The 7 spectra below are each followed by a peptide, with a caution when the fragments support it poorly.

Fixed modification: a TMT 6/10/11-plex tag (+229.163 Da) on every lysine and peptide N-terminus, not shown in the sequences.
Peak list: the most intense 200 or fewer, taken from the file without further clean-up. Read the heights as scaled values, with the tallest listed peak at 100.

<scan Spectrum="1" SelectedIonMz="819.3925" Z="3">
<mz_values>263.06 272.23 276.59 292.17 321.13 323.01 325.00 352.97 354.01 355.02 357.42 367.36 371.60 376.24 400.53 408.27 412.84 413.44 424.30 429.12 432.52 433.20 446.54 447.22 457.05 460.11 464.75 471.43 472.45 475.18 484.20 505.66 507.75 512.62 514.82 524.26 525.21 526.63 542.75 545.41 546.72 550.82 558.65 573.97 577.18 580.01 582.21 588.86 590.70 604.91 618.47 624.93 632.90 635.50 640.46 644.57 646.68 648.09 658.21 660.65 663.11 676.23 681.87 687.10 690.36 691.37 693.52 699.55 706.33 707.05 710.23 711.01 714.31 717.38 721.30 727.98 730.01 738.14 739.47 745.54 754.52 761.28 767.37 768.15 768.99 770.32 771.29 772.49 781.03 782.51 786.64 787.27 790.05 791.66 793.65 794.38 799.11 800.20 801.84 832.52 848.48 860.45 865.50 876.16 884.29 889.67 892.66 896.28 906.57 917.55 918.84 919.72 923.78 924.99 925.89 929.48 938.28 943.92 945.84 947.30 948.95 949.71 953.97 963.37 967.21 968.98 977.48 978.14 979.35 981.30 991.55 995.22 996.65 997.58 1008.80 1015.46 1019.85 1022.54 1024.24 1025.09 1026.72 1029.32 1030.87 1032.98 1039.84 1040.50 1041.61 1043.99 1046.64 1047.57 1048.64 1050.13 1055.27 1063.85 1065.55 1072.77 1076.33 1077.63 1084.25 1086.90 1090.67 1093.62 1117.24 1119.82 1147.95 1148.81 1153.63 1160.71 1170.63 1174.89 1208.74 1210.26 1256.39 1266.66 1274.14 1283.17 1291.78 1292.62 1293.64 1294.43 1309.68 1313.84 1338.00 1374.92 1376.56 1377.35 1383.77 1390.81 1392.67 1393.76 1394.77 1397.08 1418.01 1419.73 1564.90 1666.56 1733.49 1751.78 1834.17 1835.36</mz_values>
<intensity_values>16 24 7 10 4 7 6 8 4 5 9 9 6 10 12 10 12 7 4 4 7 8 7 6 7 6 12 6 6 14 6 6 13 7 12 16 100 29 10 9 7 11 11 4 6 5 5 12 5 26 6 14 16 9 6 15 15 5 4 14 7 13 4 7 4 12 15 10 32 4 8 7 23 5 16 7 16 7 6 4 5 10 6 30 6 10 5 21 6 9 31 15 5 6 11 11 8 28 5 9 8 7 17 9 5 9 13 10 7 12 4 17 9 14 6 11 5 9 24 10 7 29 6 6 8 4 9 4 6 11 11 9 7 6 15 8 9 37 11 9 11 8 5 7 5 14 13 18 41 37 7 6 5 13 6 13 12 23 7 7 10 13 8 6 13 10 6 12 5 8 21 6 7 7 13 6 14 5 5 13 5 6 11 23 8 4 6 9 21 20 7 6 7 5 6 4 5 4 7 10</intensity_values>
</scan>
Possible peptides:
#1 LNS[Phospho]NSGGTPATTPGSVT[Phospho]PRPR (0.60)
#2 LNSNS[Phospho]GGTPATTPGSVT[Phospho]PRPR (0.30)
The doubt is over which residue is modified.
What each peak is, assuming the first: 525.21 y4, 1046.64 y9, 1022.54 b8-H2O, 706.33 y5, 786.64 p-H3PO4(3+), 949.71 y8, 604.91 b10(2+), 272.23 y2, 1208.74 b10, 865.50 b6-NH3, 721.30 b4-NH3, 1008.80 y20-H3PO4(2+), 660.65 y12(2+), 1040.50 b8, 624.93 y11(2+), 892.66 y7, 876.16 b16(2+), 640.46 b4-H3PO4, 1564.90 b14, 1309.68 b11

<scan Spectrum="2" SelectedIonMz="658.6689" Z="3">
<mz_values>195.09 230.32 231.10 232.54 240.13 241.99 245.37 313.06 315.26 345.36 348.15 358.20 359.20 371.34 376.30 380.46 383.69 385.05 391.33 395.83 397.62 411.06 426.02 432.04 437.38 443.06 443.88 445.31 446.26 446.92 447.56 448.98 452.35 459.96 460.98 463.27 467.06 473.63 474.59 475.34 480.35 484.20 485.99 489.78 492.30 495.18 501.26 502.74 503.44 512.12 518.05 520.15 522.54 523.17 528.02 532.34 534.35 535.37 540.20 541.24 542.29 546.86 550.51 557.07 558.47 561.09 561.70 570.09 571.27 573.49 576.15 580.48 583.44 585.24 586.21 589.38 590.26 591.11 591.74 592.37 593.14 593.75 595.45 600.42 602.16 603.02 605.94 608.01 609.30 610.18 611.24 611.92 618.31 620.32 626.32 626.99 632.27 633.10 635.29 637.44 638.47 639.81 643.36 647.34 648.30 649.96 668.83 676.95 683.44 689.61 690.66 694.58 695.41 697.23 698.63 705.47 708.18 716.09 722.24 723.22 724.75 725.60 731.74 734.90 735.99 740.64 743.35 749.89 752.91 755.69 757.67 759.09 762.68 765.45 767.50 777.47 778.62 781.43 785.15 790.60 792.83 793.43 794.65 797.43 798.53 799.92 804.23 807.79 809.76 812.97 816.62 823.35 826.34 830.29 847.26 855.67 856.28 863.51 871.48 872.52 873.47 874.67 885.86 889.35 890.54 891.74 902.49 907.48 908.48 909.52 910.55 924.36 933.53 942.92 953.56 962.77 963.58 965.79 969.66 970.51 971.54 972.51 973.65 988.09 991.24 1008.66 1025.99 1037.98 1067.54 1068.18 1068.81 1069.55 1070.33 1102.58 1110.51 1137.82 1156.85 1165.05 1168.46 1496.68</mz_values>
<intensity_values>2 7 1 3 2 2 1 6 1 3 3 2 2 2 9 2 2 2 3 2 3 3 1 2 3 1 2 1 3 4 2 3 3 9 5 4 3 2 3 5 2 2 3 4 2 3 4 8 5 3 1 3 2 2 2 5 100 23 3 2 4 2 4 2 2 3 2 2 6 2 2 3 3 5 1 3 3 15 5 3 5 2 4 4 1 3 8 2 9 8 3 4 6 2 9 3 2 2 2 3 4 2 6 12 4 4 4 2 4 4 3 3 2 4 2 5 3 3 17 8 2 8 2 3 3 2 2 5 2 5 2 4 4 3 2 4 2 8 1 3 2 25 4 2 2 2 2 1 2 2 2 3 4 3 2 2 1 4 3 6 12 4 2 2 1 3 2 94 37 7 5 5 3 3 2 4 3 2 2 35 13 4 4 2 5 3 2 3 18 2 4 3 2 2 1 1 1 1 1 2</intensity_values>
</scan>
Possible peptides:
#1 T[Phospho]PTLANPPPSSQELGR (0.90)
#2 TPT[Phospho]LANPPPSSQELGR (0.10)
The doubt is over which residue is modified.
Modified residues: phosphorylation on T1; Chemical formula: C79[13C]4H138N22[15N]O30P; Mass error: +1.3 ppm; Explained intensity: 40%
What each peak is, assuming the first: 534.35 y10(2+), 907.48 b6, 908.48 b6 13C, 970.51 y9, 793.43 b5, 1067.54 y10, 722.24 b4, 591.11 b9-H2O(2+) or y11(2+), 971.54 y9 13C, 873.47 y8, 609.30 b3, 626.32 p-H3PO4(3+), 723.22 b4 13C, 874.67 y8 13C

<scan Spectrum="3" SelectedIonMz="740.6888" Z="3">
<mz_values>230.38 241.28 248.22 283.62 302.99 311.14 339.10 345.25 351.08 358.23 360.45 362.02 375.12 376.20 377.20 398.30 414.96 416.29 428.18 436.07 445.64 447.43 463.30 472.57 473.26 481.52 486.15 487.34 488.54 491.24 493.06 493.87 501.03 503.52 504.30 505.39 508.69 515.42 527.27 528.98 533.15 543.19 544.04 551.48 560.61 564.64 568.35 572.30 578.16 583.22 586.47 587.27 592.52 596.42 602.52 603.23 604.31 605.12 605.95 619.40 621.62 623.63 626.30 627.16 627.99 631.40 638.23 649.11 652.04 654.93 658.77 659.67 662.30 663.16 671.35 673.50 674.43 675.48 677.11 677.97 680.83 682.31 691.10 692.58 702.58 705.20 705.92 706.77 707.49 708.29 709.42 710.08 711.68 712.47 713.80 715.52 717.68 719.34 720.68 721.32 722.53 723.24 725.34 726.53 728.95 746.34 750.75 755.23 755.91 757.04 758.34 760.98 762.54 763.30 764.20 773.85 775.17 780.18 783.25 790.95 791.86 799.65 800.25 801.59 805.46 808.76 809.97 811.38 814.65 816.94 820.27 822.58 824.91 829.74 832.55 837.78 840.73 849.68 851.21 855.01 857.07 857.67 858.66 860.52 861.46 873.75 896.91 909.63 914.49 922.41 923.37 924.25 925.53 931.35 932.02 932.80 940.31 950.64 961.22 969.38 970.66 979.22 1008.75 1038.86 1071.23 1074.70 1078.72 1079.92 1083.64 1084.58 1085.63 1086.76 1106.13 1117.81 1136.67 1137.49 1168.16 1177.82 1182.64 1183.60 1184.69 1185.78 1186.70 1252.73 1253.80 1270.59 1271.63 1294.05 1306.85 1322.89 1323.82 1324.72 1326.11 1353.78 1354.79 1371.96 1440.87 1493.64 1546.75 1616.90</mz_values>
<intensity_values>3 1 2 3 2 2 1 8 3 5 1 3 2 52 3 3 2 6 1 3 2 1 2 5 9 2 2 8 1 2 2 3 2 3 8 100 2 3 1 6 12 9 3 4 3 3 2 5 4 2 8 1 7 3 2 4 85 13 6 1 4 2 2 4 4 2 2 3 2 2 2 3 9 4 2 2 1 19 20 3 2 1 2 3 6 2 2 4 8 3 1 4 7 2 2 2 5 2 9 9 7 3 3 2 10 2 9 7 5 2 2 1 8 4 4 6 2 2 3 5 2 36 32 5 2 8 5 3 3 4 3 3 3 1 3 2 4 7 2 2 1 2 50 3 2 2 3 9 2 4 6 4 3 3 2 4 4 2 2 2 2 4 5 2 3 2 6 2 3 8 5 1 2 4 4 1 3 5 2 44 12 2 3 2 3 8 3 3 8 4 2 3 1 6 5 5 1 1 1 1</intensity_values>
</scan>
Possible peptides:
#1 QS[Phospho]QGSGDDVSTSSAVEK (0.65)
#2 QSQGS[Phospho]GDDVSTSSAVEK (0.30)
The doubt is over which residue is modified.
What each peak is, assuming the first: 505.39 y2, 604.31 y3, 376.20 y1, 858.66 b15(2+), 1183.60 b9, 799.65 b14-H2O(2+), 675.48 y4, 605.12 y3 13C, 1184.69 b9 13C, 543.19 b8(2+) or b9-H3PO4(2+), 1084.58 b8, 586.47 y3-H2O, 487.34 y2-H2O, 1270.59 b10, 762.54 y5, 1136.67 y9, 377.20 y1 13C, 1271.63 b10 13C, 1137.49 y9 13C

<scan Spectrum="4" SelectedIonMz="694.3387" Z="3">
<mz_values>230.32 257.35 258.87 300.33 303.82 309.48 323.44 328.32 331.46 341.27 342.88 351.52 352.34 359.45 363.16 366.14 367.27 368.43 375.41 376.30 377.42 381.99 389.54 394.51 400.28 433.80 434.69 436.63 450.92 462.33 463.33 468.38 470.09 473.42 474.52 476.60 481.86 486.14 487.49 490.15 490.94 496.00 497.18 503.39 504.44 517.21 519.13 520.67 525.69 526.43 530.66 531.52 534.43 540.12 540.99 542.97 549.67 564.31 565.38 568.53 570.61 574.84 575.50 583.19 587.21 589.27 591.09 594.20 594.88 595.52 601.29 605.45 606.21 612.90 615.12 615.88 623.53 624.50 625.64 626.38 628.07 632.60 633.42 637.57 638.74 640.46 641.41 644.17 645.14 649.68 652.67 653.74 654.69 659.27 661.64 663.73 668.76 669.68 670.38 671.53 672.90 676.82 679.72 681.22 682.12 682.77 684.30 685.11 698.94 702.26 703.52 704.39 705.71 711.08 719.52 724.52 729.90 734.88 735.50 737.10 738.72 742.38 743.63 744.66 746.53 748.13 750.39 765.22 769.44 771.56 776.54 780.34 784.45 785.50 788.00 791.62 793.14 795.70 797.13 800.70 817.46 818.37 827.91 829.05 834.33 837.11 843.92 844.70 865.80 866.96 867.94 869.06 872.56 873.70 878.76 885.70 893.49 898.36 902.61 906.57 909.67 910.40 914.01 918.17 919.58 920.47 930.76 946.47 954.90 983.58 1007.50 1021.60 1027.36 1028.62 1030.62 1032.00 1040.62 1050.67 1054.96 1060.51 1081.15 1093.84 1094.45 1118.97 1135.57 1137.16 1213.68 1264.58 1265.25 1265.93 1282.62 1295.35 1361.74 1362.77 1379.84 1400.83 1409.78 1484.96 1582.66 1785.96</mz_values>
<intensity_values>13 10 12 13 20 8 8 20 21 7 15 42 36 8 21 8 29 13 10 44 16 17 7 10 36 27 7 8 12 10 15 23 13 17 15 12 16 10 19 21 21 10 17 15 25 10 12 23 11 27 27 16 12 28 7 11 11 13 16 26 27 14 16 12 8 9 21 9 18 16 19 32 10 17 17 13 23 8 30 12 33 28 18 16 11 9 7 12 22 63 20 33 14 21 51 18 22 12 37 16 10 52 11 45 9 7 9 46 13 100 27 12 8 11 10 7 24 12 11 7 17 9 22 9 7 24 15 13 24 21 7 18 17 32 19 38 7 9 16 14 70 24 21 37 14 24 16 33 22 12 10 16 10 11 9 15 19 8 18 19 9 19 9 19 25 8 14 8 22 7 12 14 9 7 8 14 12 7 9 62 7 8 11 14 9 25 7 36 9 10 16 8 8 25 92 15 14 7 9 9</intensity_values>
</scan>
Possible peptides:
#1 TPS[Phospho]PSNQNEDPTQK (0.90)
#2 T[Phospho]PSPSNQNEDPTQK (0.05)
The doubt is over which residue is modified.
Modified residues: phosphorylation on S3; Chemical formula: C78[13C]8H140N21[15N]2O34P; Mass error: +3.0 ppm; Explained intensity: 18%
What each peak is, assuming the first: 702.26 y4, 817.46 y5, 1060.51 y7, 661.64 p-H3PO4(3+), 681.22 b10-H2O(2+) or b5-H3PO4, 376.30 y1, 400.28 a2, 1264.58 b9, 844.70 b13-H2O(2+), 605.45 y3, 568.53 b8(2+), 504.44 y2, 818.37 y5 13C, 893.49 b6, 594.88 y8(2+), 1021.60 b7, 462.33 b7-H3PO4(2+), 1135.57 b8, 946.47 y6

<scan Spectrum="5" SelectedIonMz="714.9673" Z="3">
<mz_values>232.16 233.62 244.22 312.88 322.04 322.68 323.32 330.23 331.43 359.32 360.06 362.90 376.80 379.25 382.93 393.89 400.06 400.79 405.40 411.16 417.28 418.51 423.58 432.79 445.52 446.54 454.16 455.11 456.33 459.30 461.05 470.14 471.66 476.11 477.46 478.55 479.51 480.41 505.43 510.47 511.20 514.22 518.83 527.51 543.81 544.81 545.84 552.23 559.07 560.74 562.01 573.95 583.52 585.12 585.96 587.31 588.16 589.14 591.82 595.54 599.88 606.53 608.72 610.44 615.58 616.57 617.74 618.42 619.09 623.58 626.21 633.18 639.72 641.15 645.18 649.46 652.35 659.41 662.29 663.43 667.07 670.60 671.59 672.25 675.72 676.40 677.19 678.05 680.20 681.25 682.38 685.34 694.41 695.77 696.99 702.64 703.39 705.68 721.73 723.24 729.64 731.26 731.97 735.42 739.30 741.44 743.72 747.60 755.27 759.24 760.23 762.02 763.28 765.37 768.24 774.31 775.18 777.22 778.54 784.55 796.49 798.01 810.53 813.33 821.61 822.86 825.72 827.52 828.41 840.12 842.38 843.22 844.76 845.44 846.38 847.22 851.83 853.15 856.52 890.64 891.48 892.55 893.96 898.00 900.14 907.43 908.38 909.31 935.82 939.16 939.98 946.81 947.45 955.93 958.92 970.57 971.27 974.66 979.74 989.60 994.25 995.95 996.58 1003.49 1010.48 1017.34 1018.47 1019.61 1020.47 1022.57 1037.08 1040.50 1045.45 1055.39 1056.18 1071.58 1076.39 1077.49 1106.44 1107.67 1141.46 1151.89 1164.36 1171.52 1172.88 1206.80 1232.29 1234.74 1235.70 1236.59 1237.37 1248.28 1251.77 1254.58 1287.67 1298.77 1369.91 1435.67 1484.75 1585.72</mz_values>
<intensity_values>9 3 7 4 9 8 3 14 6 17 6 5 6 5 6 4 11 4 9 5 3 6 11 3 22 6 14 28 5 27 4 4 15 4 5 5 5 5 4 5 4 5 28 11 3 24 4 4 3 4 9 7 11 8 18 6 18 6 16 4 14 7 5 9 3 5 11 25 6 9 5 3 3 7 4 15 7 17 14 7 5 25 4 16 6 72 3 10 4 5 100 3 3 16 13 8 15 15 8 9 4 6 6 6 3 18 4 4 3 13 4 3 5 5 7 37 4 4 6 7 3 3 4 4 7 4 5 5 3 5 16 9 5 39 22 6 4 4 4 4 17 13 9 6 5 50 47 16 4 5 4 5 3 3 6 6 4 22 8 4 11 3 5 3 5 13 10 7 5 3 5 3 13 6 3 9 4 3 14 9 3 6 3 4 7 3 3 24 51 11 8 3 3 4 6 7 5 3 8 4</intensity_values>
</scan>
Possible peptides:
#1 EPESS[Phospho]TDNEADAEHFR (0.45)
#2 EPESST[Phospho]DNEADAEHFR (0.35)
#3 EPES[Phospho]STDNEADAEHFR (0.15)
The doubt is over which residue is modified.
What each peak is, assuming the first: 682.38 p-H3PO4(3+), 676.40 b10-H2O(2+), 845.44 y7, 774.31 y6, 459.30 y3, 544.81 y9(2+), 974.66 y8, 846.38 y7 13C, 741.44 b5-H3PO4, 588.16 y4, 659.41 y5, 359.32 b1, 672.25 b4, 842.38 b6-H3PO4, 330.23 y5(2+), 322.04 y2, 843.22 b6-H3PO4 13C, 1071.58 b8-H3PO4 or y9-NH3, 1484.75 b11, 585.12 b8(2+) or b3, 1055.39 b7, 589.14 y4 13C, 775.18 y6 13C

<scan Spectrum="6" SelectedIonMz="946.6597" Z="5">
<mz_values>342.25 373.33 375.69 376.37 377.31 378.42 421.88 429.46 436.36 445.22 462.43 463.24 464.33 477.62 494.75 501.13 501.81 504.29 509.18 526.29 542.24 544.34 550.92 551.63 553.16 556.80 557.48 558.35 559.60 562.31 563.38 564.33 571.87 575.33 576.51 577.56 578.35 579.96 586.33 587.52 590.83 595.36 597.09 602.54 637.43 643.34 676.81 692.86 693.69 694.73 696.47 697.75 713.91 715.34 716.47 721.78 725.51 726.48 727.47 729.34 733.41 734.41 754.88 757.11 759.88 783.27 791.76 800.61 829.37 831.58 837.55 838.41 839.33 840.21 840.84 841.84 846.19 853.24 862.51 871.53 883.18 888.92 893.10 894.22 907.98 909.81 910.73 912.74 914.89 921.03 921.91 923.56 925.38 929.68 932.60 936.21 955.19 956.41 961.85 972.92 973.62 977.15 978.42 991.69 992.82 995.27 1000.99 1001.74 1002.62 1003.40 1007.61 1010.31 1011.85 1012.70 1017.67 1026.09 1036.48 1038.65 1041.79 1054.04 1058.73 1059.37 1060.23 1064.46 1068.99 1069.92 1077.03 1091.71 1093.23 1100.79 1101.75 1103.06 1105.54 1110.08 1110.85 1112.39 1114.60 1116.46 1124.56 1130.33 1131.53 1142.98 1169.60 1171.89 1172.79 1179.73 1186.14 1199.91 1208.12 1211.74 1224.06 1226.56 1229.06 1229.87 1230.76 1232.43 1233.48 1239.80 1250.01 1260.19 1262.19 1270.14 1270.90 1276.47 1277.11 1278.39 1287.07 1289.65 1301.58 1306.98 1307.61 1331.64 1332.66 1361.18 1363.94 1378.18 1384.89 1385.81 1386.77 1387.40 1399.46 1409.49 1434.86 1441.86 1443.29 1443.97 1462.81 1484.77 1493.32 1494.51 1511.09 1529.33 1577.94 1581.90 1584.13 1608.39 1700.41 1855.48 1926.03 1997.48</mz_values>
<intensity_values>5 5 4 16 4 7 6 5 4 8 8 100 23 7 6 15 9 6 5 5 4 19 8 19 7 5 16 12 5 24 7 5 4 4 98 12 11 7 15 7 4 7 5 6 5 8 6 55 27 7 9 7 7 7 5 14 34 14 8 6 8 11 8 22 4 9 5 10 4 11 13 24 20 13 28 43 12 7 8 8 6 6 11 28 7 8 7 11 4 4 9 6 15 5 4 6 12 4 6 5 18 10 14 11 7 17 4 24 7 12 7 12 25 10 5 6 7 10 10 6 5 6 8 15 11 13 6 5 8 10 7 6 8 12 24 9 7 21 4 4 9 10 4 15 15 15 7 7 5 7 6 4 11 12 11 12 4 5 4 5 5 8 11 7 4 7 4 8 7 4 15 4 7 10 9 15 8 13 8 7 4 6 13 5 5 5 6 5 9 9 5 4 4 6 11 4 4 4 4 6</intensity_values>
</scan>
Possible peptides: no reliable match

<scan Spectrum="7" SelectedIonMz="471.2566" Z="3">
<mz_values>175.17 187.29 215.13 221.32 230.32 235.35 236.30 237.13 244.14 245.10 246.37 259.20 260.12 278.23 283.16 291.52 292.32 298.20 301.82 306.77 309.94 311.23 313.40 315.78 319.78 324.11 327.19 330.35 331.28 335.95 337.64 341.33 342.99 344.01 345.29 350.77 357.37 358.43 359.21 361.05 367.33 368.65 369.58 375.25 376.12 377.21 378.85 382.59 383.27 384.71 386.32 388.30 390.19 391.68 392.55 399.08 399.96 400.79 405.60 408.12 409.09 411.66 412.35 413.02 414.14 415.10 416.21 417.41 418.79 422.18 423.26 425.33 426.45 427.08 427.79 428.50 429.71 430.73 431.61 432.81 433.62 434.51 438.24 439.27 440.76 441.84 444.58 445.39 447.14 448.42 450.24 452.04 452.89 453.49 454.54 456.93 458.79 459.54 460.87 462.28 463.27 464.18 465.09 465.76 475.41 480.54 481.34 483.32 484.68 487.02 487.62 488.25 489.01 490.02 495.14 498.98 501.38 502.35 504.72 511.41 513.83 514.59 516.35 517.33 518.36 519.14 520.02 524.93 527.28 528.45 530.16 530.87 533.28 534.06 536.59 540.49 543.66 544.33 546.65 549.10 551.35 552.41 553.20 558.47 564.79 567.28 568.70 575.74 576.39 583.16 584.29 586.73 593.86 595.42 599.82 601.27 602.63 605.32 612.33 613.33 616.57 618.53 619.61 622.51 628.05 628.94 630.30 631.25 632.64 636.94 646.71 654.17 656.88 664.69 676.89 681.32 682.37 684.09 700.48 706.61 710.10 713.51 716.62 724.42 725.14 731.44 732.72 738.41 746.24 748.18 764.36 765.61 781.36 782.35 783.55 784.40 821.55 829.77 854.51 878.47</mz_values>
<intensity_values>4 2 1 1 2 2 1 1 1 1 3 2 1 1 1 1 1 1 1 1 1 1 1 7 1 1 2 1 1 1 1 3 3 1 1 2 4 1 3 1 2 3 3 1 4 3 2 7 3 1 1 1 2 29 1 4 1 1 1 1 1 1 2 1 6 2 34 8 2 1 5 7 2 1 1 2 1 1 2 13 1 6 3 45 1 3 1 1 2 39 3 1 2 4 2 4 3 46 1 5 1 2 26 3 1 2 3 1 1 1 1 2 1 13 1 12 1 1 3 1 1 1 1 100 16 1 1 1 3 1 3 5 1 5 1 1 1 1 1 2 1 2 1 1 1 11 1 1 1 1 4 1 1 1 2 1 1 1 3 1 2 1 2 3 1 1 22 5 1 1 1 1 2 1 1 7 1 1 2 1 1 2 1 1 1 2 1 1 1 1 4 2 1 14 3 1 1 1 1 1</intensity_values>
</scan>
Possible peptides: no peptide assigned

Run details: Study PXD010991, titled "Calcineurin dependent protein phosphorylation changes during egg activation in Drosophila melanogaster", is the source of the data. Species of origin: Drosophila melanogaster. Sample conditions: material: mature oocytes and activated unfertilized eggs (mixed in TMT set); extract: global proteome (high-pH reversed-phase fractions combined); mixed conditions: control and calcineurin-perturbed germline, oocyte and activated egg. Digestion: trypsin. The peptides were measured on Orbitrap Fusion. MS2 resolution: low (0.5 m/z tolerance).